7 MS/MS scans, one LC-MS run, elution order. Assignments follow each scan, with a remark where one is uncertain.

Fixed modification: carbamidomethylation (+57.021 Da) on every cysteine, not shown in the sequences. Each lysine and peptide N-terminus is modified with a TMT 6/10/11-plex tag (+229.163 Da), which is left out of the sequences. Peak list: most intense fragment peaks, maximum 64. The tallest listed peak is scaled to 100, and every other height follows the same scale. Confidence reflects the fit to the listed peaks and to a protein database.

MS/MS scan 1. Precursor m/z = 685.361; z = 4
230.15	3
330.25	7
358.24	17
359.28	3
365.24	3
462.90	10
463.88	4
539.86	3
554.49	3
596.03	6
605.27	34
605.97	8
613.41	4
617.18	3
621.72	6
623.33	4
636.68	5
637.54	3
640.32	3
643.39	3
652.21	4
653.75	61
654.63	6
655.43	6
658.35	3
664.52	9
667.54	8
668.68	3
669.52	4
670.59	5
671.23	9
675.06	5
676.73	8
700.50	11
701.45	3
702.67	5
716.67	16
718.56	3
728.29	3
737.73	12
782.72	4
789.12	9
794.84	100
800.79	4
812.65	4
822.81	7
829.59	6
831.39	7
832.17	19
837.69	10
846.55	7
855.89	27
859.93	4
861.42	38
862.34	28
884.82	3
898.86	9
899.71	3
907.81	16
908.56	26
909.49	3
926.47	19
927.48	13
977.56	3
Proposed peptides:
* QPGQQRPGPGAGAPAGRPEGGGPWAR 99%
Neutral mass: 2737.415 Da
Interpreted peaks: y25 3+ 794.84, b17 3+ 605.27, y9 926.47, b24 3+ 832.17, b1 358.24, y20 2+ 907.81, b13 2+ 716.67, y9 isotope 927.48, y7 700.50, b6 2+ 462.90, y12 2+ or y20 3+ 605.97, a1 330.25, b4-NH3 623.33, y7 isotope 701.45, b4 640.32, b1 isotope 359.28, y6 643.39

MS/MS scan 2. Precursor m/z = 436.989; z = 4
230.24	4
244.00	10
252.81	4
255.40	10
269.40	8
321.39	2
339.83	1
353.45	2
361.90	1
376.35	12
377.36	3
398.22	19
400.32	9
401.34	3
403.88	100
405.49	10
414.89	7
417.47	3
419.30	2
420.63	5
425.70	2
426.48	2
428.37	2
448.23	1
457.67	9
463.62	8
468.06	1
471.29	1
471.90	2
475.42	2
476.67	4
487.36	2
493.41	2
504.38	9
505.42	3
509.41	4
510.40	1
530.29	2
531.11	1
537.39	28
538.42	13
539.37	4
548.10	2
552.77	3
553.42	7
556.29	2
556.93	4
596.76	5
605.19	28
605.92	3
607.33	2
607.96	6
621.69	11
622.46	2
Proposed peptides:
* LGHPCFYHQK 99%
Neutral mass: 1743.927 Da
Interpreted peaks: y7 3+ 403.88, y7 2+ 605.19, b3 537.39, b3 isotope 538.42, y1 376.35, b8 2+ 621.69, y2 504.38, b2 400.32, a3 509.41, y1 isotope 377.36, b7 2+ 552.77, b2 isotope 401.34, y2 isotope 505.42, y6 2+ 556.29

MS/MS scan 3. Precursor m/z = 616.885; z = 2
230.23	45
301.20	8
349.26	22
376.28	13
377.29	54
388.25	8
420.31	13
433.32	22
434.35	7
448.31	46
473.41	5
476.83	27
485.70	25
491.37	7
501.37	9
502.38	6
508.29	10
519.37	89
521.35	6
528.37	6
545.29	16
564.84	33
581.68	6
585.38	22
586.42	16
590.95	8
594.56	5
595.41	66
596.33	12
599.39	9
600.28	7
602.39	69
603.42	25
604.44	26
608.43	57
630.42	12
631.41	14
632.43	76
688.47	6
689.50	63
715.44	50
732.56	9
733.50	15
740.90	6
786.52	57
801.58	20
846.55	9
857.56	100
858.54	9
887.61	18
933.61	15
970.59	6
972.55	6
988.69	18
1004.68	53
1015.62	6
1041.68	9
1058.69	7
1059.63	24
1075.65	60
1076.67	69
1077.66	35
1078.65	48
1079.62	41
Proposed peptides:
* ASIEGLGK 85%
* ASLQDLK 15%
More than one peptide fits the precursor and some of the fragments.
Neutral mass: 1231.755 Da
Interpreted peaks under the best match: b7 857.56, y2 433.32, y1 376.28, b4 630.42, b7 isotope 858.54, y5 732.56, b3 501.37, b2 388.25, b1 301.20, y2 isotope 434.35, y3-H2O 528.37, a3 473.41

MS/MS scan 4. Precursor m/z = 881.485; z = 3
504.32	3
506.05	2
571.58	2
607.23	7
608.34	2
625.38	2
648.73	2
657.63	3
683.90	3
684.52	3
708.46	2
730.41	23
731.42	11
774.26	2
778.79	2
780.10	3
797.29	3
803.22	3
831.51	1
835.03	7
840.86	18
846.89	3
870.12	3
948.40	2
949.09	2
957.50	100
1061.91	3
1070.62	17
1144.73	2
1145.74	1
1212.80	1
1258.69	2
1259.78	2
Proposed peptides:
* ASAPLSQSGLATANGKPEPTSIS 60%
Neutral mass: 2641.433 Da
Interpreted peaks: b16 2+ 957.50, y7 730.41, y7 isotope 731.42, b11 2+ 607.23, b13-H2O 2+ 683.90, y5 504.32, b12 2+ 657.63, b15 2+ 778.79, y10 1258.69, y10 isotope 1259.78, y9 1144.73, y9 isotope 1145.74, b11 1212.80

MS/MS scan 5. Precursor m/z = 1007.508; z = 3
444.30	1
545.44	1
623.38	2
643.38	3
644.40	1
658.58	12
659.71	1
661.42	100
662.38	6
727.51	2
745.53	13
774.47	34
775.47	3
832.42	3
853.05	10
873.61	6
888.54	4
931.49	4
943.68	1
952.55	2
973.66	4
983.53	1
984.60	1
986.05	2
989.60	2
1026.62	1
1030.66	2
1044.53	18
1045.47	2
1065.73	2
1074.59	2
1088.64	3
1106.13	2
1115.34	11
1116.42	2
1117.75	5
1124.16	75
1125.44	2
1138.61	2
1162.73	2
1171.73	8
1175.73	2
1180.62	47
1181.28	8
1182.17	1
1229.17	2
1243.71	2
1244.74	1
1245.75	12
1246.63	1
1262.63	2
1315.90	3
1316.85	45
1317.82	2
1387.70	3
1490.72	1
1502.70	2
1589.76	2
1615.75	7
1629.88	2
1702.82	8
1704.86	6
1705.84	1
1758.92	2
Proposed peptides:
* ITTLSPMGSGAAPSEESSSQVLPSSSQR 99%
Neutral mass: 3019.502 Da
Interpreted peaks: y6 661.42, b21 2+ 1124.16, b22 2+ 1180.62, b12 1316.85, y7 774.47, b5 745.53, b11 1245.75, b4 658.58, b21-H2O 2+ 1115.34, y16 2+ 853.05, b22-H2O 2+ 1171.73, y6 isotope 662.38, y16 1704.86, y8 873.61, b9 1117.75, b7 973.66, y17 2+ 888.54, y7 isotope 775.47, y6-H2O 643.38, y10 1088.64, y15-H2O 1589.76, y11 1175.73, b12 isotope 1317.82, b16 1758.92, y23 2+ 1138.61, b15 1629.88, b8 1030.66, y16 isotope 1705.84, b11 isotope 1246.63, y6-H2O isotope 644.40, b4 isotope 659.71, b3 545.44

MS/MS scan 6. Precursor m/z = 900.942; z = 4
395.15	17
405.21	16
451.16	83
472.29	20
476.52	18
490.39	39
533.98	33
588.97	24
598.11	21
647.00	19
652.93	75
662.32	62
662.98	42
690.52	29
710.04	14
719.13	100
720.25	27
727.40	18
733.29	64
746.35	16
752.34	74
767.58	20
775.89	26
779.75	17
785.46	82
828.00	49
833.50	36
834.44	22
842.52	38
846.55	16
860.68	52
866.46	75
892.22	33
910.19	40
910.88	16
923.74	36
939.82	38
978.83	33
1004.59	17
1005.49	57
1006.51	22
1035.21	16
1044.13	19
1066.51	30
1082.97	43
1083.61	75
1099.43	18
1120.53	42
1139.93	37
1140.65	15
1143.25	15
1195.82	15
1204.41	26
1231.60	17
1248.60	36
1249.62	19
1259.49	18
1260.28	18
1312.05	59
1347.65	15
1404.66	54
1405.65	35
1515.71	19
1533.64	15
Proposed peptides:
* LEPSEGHSQELPWVHLQGVQDGDLEADTER 99%
Neutral mass: 3599.739 Da
Interpreted peaks: b11 2+ 719.13, b5 785.46, b15 3+ 652.93, b21 3+ 866.46, b18 3+ 752.34, b17 3+ 733.29, b10 2+ 662.32, y23 2+ 1312.05, y9 1005.49, y13 1404.66, b13 2+ 860.68, b20 3+ 828.00, y19 2+ 1082.97, y10 1120.53, b14 2+ 910.19, b7 2+ 490.39, b6 842.52, y25 3+ 939.82, y20 2+ 1139.93, y7 833.50, b23 3+ 923.74, y11 1248.60, y13 isotope 1405.65, y16 2+ 892.22, b8 2+ 533.98, b15 2+ 978.83, b8 or b27 3+ 1066.51, y21 2+ 1204.41, y7 isotope 834.44, y9 isotope 1006.51, b9 2+ 598.11, b2 472.29, y14-NH3 or b12-H2O 1515.71, y11 isotope 1249.62, y28 3+ 1044.13, b17 2+ 1099.43, y11-NH3 1231.60, b25 3+ 1004.59, b16 2+ 1035.21, y3 405.21, b29 3+ 1143.25, y12 1347.65

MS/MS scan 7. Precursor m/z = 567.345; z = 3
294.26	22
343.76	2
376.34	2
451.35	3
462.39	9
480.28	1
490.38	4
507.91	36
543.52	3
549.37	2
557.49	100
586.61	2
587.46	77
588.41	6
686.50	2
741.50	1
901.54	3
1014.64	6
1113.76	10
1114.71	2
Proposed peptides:
* LLDAVCLVPNK 99%
Neutral mass: 1699.013 Da
Interpreted peaks: b8 2+ 557.49, y3 587.46, b7 2+ 507.91, y3 2+ 294.26, b8 1113.76, y3 isotope 588.41, b7 1014.64, y2 490.38, b6 2+ 451.35, b6 901.54, a3 543.52, y4 2+ 343.76, y1 376.34, b8 isotope 1114.71, y4 686.50, b5 741.50

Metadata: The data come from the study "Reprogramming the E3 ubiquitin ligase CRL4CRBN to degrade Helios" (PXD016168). The sample was taken from Homo sapiens. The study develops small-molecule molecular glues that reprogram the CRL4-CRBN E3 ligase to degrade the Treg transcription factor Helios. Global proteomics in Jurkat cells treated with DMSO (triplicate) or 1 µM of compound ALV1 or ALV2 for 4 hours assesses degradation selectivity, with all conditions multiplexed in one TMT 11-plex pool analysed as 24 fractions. Sample conditions: run type: fraction series; strain: Jurkat; material: cells; health: T-cell acute lymphoblastic leukemia cell line; time: 4 hours; tmt channels: vehicle (DMSO) x3, ALV1 1 µM, ALV2 1 µM; fraction: 15. Digest: trypsin. These are CID spectra acquired on Orbitrap Fusion Lumos. Expect fragment mass errors of up to 0.5 m/z.